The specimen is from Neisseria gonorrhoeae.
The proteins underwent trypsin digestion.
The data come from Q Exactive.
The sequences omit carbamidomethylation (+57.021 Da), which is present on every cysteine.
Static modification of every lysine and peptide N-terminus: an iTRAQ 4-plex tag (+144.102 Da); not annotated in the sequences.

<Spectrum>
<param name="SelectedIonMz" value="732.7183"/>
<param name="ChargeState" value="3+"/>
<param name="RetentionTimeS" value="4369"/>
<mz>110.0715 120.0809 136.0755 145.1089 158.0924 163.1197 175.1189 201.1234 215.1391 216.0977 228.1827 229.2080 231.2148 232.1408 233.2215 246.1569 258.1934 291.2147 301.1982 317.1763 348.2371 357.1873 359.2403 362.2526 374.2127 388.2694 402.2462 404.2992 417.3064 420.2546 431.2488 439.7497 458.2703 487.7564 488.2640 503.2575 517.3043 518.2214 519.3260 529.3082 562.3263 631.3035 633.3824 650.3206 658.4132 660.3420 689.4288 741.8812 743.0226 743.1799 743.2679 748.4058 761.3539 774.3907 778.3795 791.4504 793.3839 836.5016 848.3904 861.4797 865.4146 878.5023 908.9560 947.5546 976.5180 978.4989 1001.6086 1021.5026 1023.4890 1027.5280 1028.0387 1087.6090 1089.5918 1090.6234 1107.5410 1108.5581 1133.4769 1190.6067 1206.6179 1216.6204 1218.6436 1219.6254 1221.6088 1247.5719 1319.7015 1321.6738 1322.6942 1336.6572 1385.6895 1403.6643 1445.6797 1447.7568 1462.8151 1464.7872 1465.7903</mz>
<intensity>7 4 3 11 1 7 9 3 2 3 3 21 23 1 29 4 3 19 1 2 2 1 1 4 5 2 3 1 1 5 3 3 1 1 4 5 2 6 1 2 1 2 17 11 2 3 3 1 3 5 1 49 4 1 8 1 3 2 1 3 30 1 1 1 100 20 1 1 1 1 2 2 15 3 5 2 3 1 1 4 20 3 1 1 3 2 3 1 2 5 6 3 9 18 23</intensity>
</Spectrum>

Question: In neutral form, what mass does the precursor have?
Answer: 2195.133 Da, the result of (m/z minus 1.00728) times 3.

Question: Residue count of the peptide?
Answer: 16 residues long.

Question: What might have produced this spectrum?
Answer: KTDDIDLELSQFEQAR
Chance of being right: 99%
Other candidates: none close

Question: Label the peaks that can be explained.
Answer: 120.0809 is imm(F), 145.1089 is cleaved tag, 158.0924 is y1-NH3, 175.1189 is y1, 201.1234 is int LS, 216.0977 is int SQ, 246.1569 is y2, 357.1873 is y3-NH3, 374.2127 is y3, 417.3064 is b1, 431.2488 is b5 2+, 503.2575 is y4, 633.3824 is b3, 650.3206 is y5, 748.4058 is b4, 761.3539 is y6-NH3, 778.3795 is y6, 848.3904 is y7-NH3, 861.4797 is b5, 865.4146 is y7, 976.5180 is b6, 978.4989 is y8, 1089.5918 is b7, 1107.5410 is y9, 1218.6436 is b8